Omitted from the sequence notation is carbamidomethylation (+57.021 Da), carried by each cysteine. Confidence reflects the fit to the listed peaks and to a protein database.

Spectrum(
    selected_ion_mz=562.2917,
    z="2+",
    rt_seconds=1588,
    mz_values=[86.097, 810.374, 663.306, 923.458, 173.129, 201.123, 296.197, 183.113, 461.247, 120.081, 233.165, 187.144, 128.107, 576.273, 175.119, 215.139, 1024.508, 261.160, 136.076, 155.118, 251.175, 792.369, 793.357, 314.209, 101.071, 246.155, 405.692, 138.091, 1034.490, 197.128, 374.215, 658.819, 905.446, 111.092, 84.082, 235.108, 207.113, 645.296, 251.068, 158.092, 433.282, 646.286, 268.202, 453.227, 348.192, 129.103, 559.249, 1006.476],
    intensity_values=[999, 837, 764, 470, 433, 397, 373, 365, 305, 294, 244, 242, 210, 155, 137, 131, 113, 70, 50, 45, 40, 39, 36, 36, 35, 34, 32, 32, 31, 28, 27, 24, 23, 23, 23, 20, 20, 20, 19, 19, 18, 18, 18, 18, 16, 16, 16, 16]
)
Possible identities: {"VTLFSDSQAR": "99%"}
Modifications: none
Intensity explained: 92%
Bond coverage: 9 of 9
Protein match: Lipoprotein (MXAN_6418, Q1CYI1)
Residues: 127-136
Neutral mass: 1122.569 Da
Peaks accounted for: Imm-L/I at 86.097, Imm-Q at 101.071, Imm-F at 120.081, y1-NH3 at 158.092, a2 at 173.129, y1 at 175.119, b2-H2O at 183.113, internal TL-CO at 187.144, internal TL-H2O at 197.128, b2 at 201.123, internal FS-CO at 207.113, internal TL at 215.139, internal LF-CO at 233.165, internal FS at 235.108, y2 at 246.155, internal LF at 261.160, b3-H2O at 296.197, b3 at 314.209, internal LFS at 348.192, y3 at 374.215, y7²⁺ at 405.692, y8-H2O²⁺ at 453.227, y4 at 461.247, y5-NH3 at 559.249, y5 at 576.273, y6-H2O at 645.296, y6 at 663.306, y7-H2O at 792.369, y7 at 810.374, y8-H2O at 905.446, y8 at 923.458, y9 at 1024.508

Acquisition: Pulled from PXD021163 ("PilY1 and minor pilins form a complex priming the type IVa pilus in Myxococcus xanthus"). The sample was taken from Myxococcus xanthus DK 1622. Sample details: strain: DK1622 derivative. For digestion, trypsin was used. Instrument = Q Exactive.